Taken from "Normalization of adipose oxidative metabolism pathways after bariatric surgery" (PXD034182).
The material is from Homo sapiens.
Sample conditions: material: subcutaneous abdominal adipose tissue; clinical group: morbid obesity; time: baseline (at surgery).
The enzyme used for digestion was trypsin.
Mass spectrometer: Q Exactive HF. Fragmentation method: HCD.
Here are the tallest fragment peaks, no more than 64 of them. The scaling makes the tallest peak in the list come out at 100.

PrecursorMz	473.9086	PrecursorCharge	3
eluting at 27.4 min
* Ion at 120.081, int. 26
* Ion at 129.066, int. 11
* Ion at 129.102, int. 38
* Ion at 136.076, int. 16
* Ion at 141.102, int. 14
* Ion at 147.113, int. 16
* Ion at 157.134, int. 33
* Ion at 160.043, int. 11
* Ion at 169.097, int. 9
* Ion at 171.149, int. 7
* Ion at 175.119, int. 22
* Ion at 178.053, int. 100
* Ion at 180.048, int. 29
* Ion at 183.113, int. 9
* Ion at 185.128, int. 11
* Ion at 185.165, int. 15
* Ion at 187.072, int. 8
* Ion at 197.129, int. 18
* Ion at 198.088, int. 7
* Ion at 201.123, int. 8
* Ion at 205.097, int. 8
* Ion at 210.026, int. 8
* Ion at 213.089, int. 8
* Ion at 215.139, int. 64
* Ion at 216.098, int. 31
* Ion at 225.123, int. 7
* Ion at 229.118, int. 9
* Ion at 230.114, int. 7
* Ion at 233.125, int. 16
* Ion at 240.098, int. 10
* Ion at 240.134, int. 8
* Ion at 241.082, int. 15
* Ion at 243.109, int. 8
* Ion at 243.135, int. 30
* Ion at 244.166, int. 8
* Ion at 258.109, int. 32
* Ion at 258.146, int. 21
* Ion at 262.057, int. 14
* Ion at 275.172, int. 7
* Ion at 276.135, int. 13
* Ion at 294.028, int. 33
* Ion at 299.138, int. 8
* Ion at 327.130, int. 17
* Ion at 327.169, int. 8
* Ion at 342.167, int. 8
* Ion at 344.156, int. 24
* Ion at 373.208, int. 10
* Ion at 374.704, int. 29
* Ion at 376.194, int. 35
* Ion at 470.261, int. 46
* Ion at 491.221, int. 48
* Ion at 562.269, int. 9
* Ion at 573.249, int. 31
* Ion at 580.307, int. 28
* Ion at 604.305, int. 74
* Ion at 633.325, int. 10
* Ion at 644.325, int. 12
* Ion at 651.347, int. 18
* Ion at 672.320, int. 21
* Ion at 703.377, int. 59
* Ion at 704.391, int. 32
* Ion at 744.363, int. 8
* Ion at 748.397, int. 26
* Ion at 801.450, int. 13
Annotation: 147.113 y1, 748.397 y7, 374.704 y7^2, 243.135 b2, 470.261 b4, 672.320 b6, 129.102 y1-H2O, 225.123 b2-H2O, 215.139 a2, 644.325 a6, 120.081 imm F
Candidates:
  ELNLDSSNFPGVK, probability 85%
PTMs: none
Formula: C62H98N16O22
Error: -0.1 ppm
Explained intensity: 24%
Bonds covered: 4 of 12
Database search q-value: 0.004
Organism: Homo sapiens
Order not shown by the fragments: E1-L2, N3-L4, D5-S6, S7-V12